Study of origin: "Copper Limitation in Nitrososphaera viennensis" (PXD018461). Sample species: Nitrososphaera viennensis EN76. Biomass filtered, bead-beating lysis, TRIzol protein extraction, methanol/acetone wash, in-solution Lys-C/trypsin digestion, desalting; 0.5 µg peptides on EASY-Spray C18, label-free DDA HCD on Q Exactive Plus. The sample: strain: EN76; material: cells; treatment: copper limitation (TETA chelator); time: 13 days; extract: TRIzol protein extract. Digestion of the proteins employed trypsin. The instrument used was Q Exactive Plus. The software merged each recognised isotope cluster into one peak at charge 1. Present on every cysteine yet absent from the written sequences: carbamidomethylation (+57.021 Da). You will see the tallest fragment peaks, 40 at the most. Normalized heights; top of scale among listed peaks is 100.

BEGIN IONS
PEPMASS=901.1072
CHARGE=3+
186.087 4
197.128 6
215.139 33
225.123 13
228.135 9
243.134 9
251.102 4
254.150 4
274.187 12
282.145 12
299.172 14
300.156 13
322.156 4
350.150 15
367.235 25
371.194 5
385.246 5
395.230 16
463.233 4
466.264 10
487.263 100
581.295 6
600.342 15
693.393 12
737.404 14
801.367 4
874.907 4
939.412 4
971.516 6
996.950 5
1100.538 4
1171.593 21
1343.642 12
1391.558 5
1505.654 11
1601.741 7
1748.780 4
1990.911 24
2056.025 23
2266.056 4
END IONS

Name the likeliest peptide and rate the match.
EIGLANIIEFEEGDAESFHLPSQR
Probability correct: 0.99
Runners-up: none

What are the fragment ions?
int AN 186.087, a2 215.139, b2-H2O 225.123, int NI 228.135, b2 243.134, b3-H2O 282.145, int LAN 299.172, b3 300.156, b4-H2O 395.230, b5-H2O 466.264, y4 487.263, b6-NH3 581.295, y5 600.342, b7-H2O 693.393, y6 737.404, y14²⁺ 801.367, y15²⁺ 874.907, y16²⁺ 939.412, y8 971.516, y9 1100.538, y10 1171.593, y12 1343.642, b15 1601.741, y15 1748.780, y17 1990.911